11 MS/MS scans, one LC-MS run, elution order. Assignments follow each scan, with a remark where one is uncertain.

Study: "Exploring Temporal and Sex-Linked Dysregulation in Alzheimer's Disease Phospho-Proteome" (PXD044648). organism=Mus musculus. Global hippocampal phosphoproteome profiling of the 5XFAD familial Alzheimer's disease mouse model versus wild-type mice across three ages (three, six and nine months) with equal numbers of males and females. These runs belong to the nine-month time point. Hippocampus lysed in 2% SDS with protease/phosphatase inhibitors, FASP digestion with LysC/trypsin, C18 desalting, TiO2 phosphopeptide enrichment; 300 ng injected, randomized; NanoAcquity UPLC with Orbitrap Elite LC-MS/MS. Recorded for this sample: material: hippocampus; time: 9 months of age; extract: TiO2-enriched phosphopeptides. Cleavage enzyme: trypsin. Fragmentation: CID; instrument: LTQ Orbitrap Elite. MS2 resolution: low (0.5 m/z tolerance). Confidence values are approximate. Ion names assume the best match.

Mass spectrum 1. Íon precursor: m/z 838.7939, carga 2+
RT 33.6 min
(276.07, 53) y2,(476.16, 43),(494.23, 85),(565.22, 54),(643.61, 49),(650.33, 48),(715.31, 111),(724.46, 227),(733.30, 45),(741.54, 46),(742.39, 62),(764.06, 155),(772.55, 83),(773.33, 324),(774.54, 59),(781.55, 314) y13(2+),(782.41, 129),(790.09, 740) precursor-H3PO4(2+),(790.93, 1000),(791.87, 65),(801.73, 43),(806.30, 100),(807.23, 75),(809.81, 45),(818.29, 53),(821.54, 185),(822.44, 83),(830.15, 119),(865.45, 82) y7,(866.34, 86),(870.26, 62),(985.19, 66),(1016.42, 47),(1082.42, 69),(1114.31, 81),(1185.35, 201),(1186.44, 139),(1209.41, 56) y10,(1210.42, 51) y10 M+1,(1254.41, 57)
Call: GGGS(+79.97)ESEQSEEEDEK - 0.55 or GGGSES(+79.97)EQSEEEDEK - 0.20 or GGGSESEQS(+79.97)EEEDEK - 0.15
The site of the modification is ambiguous.

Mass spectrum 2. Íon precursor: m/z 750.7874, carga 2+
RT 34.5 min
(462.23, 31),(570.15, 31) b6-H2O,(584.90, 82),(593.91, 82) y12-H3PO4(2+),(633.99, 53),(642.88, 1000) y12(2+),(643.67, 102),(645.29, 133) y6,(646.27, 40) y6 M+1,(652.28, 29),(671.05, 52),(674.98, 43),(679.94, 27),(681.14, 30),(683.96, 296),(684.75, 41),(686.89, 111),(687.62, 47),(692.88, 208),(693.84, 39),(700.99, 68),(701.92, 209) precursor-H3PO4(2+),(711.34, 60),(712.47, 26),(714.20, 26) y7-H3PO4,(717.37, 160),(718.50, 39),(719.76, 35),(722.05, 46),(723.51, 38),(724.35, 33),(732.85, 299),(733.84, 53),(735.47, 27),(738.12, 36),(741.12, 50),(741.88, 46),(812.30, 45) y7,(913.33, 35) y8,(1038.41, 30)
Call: ESPGGC(+57.02)TS(+79.97)PGSQEK - 0.85 or none of these - 0.15

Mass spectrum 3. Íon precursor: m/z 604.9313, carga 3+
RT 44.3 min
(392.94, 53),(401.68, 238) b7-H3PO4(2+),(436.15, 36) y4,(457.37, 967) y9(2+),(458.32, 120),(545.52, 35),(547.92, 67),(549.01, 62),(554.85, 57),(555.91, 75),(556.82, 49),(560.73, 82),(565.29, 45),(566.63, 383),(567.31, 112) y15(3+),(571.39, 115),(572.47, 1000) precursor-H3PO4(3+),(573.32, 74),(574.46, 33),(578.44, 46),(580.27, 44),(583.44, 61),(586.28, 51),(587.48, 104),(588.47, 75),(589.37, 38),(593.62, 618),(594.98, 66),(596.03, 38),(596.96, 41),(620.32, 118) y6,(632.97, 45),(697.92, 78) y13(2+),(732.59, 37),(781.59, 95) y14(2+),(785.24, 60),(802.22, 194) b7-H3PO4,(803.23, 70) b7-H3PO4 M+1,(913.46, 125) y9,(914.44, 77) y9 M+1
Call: NHS(+79.97)GS(+79.97)RTPPVALSSSR - 0.75 or NHS(+79.97)GSRT(+79.97)PPVALSSSR - 0.25
The site of the modification is ambiguous.

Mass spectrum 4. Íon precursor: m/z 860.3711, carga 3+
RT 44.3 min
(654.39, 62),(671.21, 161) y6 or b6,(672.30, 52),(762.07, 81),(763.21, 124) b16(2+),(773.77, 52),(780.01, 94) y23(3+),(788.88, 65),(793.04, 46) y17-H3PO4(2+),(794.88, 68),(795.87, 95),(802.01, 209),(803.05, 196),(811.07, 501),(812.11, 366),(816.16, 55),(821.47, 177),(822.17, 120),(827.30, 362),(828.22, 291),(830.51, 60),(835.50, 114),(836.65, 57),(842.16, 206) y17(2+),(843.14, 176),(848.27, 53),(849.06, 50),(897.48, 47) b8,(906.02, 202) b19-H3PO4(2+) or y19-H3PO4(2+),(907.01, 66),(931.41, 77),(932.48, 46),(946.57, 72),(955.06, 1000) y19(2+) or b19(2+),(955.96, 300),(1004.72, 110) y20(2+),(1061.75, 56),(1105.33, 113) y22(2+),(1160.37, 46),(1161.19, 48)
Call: LEQSNVPEGPGSGTGDESS(+79.97)GPRGER - 0.30 or LEQSNVPEGPGSGTGDES(+79.97)SGPRGER - 0.25 or LEQSNVPEGPGS(+79.97)GTGDESSGPRGER - 0.20 or LEQSNVPEGPGSGT(+79.97)GDESSGPRGER - 0.10
The site of the modification is ambiguous.

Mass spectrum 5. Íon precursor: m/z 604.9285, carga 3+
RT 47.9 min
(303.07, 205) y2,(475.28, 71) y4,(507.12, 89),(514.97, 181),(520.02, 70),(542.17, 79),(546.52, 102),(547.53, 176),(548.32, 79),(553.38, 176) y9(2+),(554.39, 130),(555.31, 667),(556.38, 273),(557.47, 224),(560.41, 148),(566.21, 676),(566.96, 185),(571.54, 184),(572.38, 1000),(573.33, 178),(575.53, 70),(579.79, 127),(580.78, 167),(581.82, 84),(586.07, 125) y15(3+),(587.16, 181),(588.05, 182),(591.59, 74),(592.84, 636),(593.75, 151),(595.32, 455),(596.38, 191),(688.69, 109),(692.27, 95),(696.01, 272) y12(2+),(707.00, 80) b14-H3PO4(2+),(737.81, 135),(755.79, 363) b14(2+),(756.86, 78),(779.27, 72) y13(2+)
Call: GPTS(+79.97)PSTPRIS(+79.97)PGDQR - 0.85 or none of these - 0.15

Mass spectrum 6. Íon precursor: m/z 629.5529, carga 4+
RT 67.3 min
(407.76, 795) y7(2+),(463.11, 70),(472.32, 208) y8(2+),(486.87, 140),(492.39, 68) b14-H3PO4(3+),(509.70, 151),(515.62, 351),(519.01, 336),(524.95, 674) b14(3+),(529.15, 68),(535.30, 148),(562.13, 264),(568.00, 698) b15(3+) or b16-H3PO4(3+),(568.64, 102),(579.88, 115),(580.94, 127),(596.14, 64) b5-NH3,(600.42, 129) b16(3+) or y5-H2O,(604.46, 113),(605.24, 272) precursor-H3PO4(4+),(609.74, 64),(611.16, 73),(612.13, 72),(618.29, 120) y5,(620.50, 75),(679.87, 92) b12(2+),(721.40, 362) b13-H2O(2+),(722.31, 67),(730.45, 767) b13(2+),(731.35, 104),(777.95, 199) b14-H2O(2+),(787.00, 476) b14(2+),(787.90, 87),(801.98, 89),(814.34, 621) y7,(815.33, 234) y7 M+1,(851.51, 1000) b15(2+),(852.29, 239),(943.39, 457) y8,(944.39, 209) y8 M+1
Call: DRSSS(+79.97)APNVHINTIEPVNIDEK - 0.30 or DRSS(+79.97)SAPNVHINTIEPVNIDEK - 0.25 or DRS(+79.97)SSAPNVHINTIEPVNIDEK - 0.25 or DRSSSAPNVHINT(+79.97)IEPVNIDEK - 0.05
The site of the modification is ambiguous.

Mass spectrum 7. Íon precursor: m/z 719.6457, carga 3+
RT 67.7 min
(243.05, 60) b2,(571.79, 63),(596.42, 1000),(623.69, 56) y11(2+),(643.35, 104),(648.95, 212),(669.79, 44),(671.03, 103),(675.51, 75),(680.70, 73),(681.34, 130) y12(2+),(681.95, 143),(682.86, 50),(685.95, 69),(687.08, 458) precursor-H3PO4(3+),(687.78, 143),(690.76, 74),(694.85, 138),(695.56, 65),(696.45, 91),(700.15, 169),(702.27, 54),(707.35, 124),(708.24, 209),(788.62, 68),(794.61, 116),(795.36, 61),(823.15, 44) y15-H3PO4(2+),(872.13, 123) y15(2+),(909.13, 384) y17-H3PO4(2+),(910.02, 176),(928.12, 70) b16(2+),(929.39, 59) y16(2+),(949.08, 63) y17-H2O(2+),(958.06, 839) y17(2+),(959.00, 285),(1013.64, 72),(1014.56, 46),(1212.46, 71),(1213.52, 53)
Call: LEGDS(+79.97)DVDSELEDRVDGVK - 0.90

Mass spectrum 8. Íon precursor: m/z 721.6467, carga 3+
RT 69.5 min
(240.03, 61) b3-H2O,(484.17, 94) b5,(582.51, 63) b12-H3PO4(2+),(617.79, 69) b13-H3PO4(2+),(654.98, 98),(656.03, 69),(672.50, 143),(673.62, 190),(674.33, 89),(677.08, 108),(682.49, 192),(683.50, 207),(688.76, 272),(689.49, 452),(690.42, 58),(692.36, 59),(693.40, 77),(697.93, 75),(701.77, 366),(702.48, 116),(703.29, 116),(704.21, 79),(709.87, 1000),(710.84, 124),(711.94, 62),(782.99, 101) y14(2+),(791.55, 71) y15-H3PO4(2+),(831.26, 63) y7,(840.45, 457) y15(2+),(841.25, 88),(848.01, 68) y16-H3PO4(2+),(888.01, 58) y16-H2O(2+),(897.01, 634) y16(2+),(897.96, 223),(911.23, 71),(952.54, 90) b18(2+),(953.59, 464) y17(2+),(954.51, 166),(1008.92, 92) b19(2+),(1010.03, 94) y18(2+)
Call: GSIILDSGHLS(+79.97)TASSS(+79.97)DDLK - 0.20 or GSIILDSGHLS(+79.97)TASS(+79.97)SDDLK - 0.20 or GSIILDSGHLS(+79.97)TAS(+79.97)SSDDLK - 0.15 or GSIILDSGHLST(+79.97)ASSS(+79.97)DDLK - 0.05 or none of these - 0.40
The site of the modification is ambiguous.

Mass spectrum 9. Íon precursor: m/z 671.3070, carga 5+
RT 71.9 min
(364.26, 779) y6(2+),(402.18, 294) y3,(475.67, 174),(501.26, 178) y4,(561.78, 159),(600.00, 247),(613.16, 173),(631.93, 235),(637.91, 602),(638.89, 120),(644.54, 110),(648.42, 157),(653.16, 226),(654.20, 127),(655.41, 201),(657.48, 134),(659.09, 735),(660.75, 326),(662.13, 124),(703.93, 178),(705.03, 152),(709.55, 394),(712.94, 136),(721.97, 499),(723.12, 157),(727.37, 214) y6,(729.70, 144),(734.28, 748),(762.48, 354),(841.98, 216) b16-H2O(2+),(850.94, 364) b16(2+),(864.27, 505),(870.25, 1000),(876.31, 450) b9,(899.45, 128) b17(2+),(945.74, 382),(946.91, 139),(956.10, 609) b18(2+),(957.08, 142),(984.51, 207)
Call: LDGETASDSES(+79.97)RAETAPLPTSVDDTPEVLNR - 0.35 or LDGETAS(+79.97)DSESRAETAPLPTSVDDTPEVLNR - 0.15 or LDGETASDS(+79.97)ESRAETAPLPTSVDDTPEVLNR - 0.15 or LDGETASDSESRAET(+79.97)APLPTSVDDTPEVLNR - 0.10 or none of these - 0.25
The site of the modification is ambiguous.

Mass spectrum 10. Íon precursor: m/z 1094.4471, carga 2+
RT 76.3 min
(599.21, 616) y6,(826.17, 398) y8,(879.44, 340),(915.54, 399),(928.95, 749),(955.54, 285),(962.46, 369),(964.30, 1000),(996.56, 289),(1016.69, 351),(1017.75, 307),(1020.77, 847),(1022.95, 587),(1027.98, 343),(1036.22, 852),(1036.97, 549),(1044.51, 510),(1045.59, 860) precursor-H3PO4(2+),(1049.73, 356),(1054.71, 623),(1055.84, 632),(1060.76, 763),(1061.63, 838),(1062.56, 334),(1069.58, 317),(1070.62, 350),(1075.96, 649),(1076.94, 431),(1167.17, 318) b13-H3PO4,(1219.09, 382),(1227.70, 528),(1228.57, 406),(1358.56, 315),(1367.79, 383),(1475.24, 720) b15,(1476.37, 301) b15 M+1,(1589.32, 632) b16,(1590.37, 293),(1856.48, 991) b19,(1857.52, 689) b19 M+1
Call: EAAGGNDSSGAT(+79.97)S(+79.97)PINPAVALE - 0.35 or EAAGGNDS(+79.97)SGATS(+79.97)PINPAVALE - 0.20 or EAAGGNDSS(+79.97)GATS(+79.97)PINPAVALE - 0.15 or EAAGGNDS(+79.97)SGAT(+79.97)SPINPAVALE - 0.05 or none of these - 0.25
The site of the modification is ambiguous.

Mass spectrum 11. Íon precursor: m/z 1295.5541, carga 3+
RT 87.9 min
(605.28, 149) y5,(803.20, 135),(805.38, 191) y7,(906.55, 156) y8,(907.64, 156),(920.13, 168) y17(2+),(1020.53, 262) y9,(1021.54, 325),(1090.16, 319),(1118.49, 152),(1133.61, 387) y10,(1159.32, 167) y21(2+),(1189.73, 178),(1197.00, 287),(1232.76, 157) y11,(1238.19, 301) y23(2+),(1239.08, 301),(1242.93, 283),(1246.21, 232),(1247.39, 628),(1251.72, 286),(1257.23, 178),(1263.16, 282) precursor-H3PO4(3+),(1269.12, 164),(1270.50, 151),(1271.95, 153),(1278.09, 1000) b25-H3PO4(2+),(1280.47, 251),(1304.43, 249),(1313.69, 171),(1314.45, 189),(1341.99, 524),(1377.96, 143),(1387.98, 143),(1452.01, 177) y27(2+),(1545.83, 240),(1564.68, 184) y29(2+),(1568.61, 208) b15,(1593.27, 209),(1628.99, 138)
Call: SMS(+79.97)EDAGPQESNPSADDFTSESTSDVLNTSLETVTR - 0.25 or S(+79.97)MSEDAGPQESNPSADDFTSESTSDVLNTSLETVTR - 0.25 or SMSEDAGPQES(+79.97)NPSADDFTSESTSDVLNTSLETVTR - 0.20 or SMSEDAGPQESNPS(+79.97)ADDFTSESTSDVLNTSLETVTR - 0.05 or none of these - 0.25
The site of the modification is ambiguous.